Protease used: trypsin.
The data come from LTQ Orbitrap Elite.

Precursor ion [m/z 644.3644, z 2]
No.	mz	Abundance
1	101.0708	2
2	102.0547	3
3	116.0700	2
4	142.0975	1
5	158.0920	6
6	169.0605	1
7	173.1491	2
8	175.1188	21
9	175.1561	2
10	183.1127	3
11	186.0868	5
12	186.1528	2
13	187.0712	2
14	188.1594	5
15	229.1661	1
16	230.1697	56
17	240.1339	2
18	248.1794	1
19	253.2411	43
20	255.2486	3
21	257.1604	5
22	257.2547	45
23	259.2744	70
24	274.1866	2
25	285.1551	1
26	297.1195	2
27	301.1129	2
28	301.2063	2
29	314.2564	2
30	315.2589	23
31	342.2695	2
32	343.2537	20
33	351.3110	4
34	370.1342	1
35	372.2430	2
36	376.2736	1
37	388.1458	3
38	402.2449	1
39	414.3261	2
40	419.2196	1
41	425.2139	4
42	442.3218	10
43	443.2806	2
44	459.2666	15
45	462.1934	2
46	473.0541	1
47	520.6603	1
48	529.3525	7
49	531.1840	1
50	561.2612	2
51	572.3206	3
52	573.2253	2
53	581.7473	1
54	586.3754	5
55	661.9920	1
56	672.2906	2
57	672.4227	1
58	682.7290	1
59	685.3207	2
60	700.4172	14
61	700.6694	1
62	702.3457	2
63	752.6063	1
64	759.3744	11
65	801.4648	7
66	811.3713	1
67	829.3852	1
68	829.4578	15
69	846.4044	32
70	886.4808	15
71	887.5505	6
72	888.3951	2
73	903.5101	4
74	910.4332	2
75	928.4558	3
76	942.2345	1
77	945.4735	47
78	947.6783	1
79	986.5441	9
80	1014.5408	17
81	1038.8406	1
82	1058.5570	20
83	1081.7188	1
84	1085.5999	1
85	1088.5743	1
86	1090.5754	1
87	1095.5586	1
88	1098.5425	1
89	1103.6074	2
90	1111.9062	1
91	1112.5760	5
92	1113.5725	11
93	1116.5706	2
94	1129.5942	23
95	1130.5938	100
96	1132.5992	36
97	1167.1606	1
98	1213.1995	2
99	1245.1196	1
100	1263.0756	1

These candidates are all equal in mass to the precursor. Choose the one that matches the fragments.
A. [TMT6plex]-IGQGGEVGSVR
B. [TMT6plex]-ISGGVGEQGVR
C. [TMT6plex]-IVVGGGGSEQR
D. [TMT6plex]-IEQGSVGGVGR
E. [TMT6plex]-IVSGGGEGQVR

E, i.e. [TMT6plex]-IVSGGGEGQVR. Tally of matched b and y ions: 5 for A, 8 for B, 5 for C, 3 for D and 16 for E.

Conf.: firm
Explained peaks:
- y1, 175.1188
- y2, 274.1866
- y3, 402.2449
- y4, 459.2666
- y7, 702.3457
- y8, 759.3744
- y9, 846.4044
- y10, 945.4735
- b1, 343.2537
- b2, 442.3218
- b3, 529.3525
- b4, 586.3754
- b6, 700.4172
- b7, 829.4578
- b8, 886.4808
- b9, 1014.5408
- y1-NH3, 158.0920
- y2-NH3, 257.1604
- y7-NH3, 685.3207
- y9-NH3, 829.3852
- a1, 315.2589
- a2, 414.3261
- a6, 672.4227
- a7, 801.4648
- a9, 986.5441
- internal-GQV, 285.1551
- internal-GGGE, 301.1129
- Imm-Q, 101.0708
- Imm-E, 102.0547
- cleaved tag, 230.1697